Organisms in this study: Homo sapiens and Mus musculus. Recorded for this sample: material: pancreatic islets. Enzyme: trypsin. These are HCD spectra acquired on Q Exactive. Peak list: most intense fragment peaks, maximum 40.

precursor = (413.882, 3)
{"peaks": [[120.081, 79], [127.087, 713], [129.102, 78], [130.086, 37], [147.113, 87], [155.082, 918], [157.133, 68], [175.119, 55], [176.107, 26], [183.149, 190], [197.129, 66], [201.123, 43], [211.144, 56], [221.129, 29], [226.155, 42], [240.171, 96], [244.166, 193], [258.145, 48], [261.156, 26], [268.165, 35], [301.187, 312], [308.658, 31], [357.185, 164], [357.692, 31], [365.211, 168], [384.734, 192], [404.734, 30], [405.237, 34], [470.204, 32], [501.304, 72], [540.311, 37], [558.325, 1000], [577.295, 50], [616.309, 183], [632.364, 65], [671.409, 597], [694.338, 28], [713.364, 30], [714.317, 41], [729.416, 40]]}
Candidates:
1. KATEPPPSQER (confidence 0.90)
Calculated monoisotopic mass: 1238.6255 Da
Share of listed intensity explained: 13%
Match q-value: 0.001
Source protein: Leukocyte immunoglobulin-like receptor subfamily B member 2 (LILRB2, Q8N423)
Organism: Homo sapiens
Neutral mass: 1238.624 Da
Stretches of unproven order: K1-T3, E4-P5, P7-E10
Peak labels:
175.12,y1
301.19,b3
308.66,y5++
357.19,y6++
616.31,y5
713.36,y6